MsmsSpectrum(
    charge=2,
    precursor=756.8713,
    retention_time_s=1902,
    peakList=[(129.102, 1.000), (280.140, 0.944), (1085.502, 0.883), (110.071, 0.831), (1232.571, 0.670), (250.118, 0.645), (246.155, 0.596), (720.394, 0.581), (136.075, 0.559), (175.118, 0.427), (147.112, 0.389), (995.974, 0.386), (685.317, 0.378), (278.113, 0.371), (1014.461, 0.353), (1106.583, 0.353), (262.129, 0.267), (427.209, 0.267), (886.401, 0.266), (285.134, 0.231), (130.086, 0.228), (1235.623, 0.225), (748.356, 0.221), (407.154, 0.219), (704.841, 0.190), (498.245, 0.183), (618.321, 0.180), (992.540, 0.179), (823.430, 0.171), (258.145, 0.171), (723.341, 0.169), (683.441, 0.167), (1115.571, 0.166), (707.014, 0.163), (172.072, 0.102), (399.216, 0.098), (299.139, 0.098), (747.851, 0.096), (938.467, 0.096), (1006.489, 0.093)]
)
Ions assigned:
147.11 y1 +K
720.39 y6
992.54 y9 +SGK
1106.58 y10 +N
1235.62 y11 +E
618.32 y11 2+
278.11 b2 +NY
407.15 b3 +E
129.10 y1-H2O
130.09 y1-NH3
258.15 y2-H2O
250.12 a2
748.36 prec-NH3 2+
136.08 imm(Y)
Top hit: NYENSGKPLSFEK, high, 90%
PTMs: none; Elemental formula: C67H101N17O23; Calculated monoisotopic mass: 1511.7256 Da; Mass error: +1.6 ppm; Share of listed intensity explained: 39%; Cleavages seen: 5 of 12; Organism: Nasonia vitripennis; Neutral mass: 1511.728 Da

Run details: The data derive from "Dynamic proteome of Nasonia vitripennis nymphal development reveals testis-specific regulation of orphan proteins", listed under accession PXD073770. Biological source: Nasonia vitripennis. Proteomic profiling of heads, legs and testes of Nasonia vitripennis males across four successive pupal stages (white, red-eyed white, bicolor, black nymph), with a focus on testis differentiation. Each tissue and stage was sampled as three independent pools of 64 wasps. Protein cleavage by trypsin. Spectrometer: Q Exactive HF.